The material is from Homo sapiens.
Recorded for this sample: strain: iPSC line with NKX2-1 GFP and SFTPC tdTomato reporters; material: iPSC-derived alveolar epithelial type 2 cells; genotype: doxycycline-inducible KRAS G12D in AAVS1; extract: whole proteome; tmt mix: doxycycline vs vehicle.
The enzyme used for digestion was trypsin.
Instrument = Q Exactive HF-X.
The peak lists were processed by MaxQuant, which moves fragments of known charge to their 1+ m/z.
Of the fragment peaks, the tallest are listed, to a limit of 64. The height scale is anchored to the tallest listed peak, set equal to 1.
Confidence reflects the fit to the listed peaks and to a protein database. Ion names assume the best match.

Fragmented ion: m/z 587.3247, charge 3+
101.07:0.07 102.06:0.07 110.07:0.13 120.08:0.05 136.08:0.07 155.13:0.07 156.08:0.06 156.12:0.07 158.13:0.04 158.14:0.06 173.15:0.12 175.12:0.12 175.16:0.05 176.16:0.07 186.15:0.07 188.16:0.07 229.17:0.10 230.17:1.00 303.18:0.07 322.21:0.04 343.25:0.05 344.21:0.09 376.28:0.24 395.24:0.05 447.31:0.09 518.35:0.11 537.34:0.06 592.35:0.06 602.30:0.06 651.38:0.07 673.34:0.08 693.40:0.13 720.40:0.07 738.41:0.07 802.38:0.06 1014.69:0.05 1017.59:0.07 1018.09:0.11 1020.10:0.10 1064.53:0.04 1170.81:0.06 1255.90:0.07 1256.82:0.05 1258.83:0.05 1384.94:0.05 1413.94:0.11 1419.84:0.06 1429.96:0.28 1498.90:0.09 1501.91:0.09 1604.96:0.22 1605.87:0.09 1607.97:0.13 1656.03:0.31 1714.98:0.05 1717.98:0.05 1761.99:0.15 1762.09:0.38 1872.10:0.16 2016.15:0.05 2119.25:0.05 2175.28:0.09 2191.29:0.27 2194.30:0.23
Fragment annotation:
  376.28 y1
  447.31 y2
  518.35 y3
  602.30 b3
  673.34 b4
  802.38 b5
  101.07 Imm-Q
  102.06 Imm-E
  230.17 cleaved tag
Best hit: (tmt)-EENAEQQALAAK(tmt) (probable)
Mods: a TMT 6/10/11-plex tag on the N-terminus and a TMT 6/10/11-plex tag on K12; Molecular formula: C69[13C]8H128N18[15N]2O26; Calculated mass: 1758.9518 Da; Intensity explained: 25%; Bonds covered: 6 of 11; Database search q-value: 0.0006; Source protein: Structural maintenance of chromosomes protein 3 (SMC3, Q9UQE7); Location: 475-486; Taxon: Homo sapiens